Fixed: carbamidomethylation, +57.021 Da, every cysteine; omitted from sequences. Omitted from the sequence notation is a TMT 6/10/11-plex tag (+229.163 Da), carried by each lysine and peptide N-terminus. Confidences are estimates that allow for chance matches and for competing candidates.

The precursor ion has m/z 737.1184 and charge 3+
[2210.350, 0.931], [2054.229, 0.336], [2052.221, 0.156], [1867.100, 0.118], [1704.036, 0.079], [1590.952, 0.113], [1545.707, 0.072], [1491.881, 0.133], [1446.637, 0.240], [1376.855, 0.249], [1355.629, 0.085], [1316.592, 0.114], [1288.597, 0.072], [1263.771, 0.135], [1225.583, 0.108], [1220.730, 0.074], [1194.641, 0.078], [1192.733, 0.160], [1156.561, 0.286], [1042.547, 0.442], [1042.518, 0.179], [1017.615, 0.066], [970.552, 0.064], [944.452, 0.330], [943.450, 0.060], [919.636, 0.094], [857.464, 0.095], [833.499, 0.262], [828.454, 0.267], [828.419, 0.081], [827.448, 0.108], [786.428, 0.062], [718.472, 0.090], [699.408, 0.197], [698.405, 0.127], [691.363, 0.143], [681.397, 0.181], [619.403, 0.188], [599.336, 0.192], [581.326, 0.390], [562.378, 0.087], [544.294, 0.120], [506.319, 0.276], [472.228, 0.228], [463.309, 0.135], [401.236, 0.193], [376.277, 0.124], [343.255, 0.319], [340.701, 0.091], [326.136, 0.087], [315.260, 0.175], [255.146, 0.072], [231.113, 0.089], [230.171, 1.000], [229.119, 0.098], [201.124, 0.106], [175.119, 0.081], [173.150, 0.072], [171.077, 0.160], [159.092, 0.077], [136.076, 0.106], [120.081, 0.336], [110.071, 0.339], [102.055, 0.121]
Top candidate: LYLVDLAGSEKVSK
Conf.: 99%
Modified residues: only the fixed ones | Precursor error: -0.2 ppm | Bonds covered: 11 of 13 | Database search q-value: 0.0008 | Precursor neutral mass: 2208.333 Da
Assignments: 230.171 -> cleaved tag; 343.255 -> b1; 506.319 -> b2; 833.499 -> b5; 1376.855 -> y9; 619.403 -> b3; 315.260 -> a1; 1192.733 -> y7; 463.309 -> y2; 1263.771 -> y8; 1491.881 -> y10; 376.277 -> y1; 102.055 -> imm E; 1867.100 -> y13; 1590.952 -> y11; 136.076 -> imm Y; 919.636 -> y4; 718.472 -> b4; 562.378 -> y3; 1704.036 -> y12; 1017.615 -> b7

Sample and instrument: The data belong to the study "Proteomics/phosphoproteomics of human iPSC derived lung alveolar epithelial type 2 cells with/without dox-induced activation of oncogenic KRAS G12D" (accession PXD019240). The sample analysed here came from Homo sapiens. Sample conditions: strain: iPSC line with NKX2-1 GFP and SFTPC tdTomato reporters; material: iPSC-derived alveolar epithelial type 2 cells; genotype: doxycycline-inducible KRAS G12D in AAVS1; extract: whole proteome; tmt mix: doxycycline vs vehicle. Proteins were cut into peptides with trypsin. MS used: Q Exactive HF-X. These are deconvoluted peaks, so an ion of higher charge, the precursor included, can appear at its 1+ m/z.